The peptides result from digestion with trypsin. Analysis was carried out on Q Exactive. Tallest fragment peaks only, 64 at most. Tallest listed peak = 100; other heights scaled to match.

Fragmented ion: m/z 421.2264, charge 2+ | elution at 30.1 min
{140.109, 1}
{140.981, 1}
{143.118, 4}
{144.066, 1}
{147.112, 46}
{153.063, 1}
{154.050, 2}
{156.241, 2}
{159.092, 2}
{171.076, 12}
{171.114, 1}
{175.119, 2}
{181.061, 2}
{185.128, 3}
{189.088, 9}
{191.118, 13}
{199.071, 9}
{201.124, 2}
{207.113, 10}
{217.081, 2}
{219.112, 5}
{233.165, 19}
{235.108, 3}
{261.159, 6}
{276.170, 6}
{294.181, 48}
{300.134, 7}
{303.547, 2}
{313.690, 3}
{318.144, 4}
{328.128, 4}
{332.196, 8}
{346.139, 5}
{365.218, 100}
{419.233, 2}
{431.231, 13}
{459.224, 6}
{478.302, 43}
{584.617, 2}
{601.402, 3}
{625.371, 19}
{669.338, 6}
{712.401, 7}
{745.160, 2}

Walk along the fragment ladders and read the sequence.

Given a precursor m/z of 421.2264 and a charge of 2+, the neutral mass equals 840.438 Da.

y series | from C-terminus | start H2O + H+ (19.018):
y1 147.112: +128.094 = K
y2 294.181: +147.069 = F
y3 365.218: +71.037 = A
y4 478.302: +113.084 = L/I
y5 625.371: +147.069 = F
y6 712.401: +87.030 = S
What remains between the final y ion and the whole peptide (MH+)? 129.04 = E

Peptide matched to the spectrum: ESFIAFK, computed mass 840.438 Da. The steps do not tell L from I, so the letters chosen there are not shown by the ladders.

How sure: 0.99
Fragment assignments: 147.112 [y1], 294.181 [y2], 365.218 [y3], 478.302 [y4], 625.371 [y5], 712.401 [y6], 217.081 [b2], 276.170 [y2-H2O], 199.071 [b2-H2O], 346.139 [b3-H2O], 459.224 [b4-H2O], 189.088 [a2], 185.128 [int(IA)], 191.118 [int(AF-CO)], 207.113 [int(SF-CO)], 219.112 [int(AF)], 233.165 [int(FI-CO)], 235.108 [int(SF)], 261.159 [int(FI)], 332.196 [int(FIA)]